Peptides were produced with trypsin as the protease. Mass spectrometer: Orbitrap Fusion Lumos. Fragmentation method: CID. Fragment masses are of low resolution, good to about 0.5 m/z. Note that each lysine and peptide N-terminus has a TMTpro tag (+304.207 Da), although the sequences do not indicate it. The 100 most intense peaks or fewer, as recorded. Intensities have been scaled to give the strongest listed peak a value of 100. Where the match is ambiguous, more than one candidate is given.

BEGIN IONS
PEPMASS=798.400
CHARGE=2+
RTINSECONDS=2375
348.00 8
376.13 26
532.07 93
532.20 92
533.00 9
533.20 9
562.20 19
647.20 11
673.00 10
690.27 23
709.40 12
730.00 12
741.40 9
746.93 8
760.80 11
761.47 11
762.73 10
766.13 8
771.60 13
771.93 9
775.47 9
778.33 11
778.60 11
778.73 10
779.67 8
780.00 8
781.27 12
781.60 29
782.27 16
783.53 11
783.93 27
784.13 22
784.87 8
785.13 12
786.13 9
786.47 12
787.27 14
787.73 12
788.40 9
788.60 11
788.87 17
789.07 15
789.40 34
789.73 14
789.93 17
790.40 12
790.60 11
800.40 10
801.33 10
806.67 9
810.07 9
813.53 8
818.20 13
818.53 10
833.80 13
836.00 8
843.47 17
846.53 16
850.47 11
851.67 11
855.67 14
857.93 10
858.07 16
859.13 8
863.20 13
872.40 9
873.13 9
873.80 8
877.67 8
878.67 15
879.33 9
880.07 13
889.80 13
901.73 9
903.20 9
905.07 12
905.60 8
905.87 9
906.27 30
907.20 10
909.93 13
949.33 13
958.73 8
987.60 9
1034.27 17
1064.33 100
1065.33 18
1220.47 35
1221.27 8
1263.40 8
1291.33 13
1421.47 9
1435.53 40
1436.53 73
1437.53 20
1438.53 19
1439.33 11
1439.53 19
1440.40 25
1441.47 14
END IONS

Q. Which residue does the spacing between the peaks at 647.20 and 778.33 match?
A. The gap comes to 131.13. The residue that fits is methionine (M), residue mass 131.04.

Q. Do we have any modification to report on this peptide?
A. No, none to report.

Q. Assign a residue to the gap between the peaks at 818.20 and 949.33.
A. Measured gap 131.13 versus residue mass 131.04: a match to methionine (M).

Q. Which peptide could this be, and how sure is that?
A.
1) AWQGAMDAGAASR - 99%

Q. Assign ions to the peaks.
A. 532.07 = y6, 647.20 = y7 +D, 778.33 = y8 +M, 906.27 = y10 +GA, 1034.27 = y11 +Q, 1220.47 = y12 +W, 376.13 = b1 +A, 562.20 = b2 +W, 690.27 = b3 +Q, 818.20 = b5 +GA, 949.33 = b6 +M, 1064.33 = b7 +D, 1263.40 = b10 +AGA, 1421.47 = b12 +AS, 800.40 = b5-H2O, 348.00 = a1, 789.40 = precursor-H2O 2+, 907.20 = y10 13C, 1065.33 = b7 13C, 1221.27 = y12 13C

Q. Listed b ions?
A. b1, b2, b3, b5, b6, b7, b10 and b12.